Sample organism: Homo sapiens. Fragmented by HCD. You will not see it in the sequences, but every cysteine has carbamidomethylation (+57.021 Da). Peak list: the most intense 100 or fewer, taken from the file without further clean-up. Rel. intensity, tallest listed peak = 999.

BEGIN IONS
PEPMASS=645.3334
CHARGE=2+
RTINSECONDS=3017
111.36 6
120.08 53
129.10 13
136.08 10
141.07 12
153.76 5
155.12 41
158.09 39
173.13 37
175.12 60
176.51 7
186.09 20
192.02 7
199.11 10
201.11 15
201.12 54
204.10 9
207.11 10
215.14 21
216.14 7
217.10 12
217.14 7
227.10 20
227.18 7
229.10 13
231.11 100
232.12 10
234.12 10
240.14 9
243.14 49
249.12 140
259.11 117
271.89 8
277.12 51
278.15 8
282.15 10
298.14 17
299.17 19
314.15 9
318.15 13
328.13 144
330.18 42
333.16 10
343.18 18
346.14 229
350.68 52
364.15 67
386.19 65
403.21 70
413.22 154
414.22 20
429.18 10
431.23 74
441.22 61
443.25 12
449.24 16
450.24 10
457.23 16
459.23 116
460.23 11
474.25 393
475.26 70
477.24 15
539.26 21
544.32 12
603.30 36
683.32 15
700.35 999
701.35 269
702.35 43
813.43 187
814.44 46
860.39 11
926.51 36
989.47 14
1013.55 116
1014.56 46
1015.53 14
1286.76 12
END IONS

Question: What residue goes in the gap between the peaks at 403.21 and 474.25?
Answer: The peaks are 71.04 apart, matching alanine (A) with residue mass 71.04.

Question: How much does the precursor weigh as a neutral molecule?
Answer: 1288.652 Da, obtained as 2 × (m/z − 1.00728).

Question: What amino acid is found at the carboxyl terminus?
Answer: Residue: arginine (R).

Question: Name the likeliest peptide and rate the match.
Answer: EFSIIPEAPMR
Probability correct: 99%

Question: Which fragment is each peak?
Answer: imm. F (120.08), y1-NH3 (158.09), internal SI-CO (173.13), y1 (175.12), internal PE-CO (199.11), internal PM-CO (201.11), internal SI (201.12), internal PE (227.10), internal PM (229.10), a2 (249.12), b2-H2O (259.11), b2 (277.12), internal PEA (298.14), b3-H2O (346.14), y6++ (350.68), b3 (364.15), y3-NH3 (386.19), y3 (403.21), internal EAPM (429.18), a4 (449.24), y4-NH3 (457.23), b4-H2O (459.23), b4-H2O isotope (460.23), y4 (474.25), y4 isotope (475.26), b4 (477.24), y5 (603.30), y6-NH3 (683.32), y6 (700.35), y6 isotope (701.35), y6 2nd isotope (702.35), y7 (813.43), y7 isotope (814.44), y8 (926.51), y9 (1013.55), y9 isotope (1014.56)